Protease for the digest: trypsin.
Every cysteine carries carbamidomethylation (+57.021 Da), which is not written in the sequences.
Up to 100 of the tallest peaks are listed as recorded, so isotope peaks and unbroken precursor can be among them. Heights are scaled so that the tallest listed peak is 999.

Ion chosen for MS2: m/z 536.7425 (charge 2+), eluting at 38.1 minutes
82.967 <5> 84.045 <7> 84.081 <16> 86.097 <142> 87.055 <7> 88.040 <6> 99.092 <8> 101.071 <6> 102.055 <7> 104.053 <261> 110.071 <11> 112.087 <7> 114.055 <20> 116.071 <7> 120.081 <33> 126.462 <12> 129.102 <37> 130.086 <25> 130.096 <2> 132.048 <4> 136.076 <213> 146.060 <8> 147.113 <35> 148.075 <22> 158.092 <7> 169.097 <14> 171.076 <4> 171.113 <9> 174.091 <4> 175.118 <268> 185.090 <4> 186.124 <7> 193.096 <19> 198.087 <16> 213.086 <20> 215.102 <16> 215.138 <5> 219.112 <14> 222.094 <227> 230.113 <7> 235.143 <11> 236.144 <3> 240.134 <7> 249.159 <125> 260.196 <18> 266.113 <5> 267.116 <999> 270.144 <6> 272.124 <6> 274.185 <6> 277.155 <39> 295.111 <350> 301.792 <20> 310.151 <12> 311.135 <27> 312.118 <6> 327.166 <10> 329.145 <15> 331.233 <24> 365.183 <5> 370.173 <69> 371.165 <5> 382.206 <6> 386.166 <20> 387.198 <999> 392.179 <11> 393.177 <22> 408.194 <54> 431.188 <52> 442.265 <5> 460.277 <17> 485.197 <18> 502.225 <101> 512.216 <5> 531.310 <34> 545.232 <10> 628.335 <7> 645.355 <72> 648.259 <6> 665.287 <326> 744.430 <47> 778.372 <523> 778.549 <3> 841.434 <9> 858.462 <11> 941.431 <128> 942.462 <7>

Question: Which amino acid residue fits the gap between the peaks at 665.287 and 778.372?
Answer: gap=113.085; residue=leucine or isoleucine (L/I); residue mass=113.084

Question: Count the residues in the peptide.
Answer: 8 residues in total.

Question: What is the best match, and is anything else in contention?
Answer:
#1 MYLYDPDR	99%

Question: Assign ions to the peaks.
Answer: y1 at 175.118; y3 at 387.198; y4 at 502.225; y5 at 665.287; y6 at 778.372; y7 at 941.431; b2 at 295.111; b3 at 408.194; y1-NH3 at 158.092; y3-NH3 at 370.173; y4-NH3 at 485.197; y5-NH3 at 648.259; a2 at 267.116; int DP-CO at 185.090; int DP at 213.086; int YL-CO at 249.159; int YL at 277.155; int LYD at 392.179; imm L/I at 86.097; imm D at 88.040; imm M at 104.053; imm R-NH3 at 112.087; imm Y at 136.076

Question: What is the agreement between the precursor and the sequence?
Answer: From the calculated m/z, 536.7420, an error of +0.9 ppm follows.

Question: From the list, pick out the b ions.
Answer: b2 and b3.

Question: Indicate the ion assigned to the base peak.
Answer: m/z: 387.198 | Ion: y3 | Description: the last 3 residues (PDR), charge 1+

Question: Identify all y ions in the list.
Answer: y1, y3, y4, y5, y6 and y7.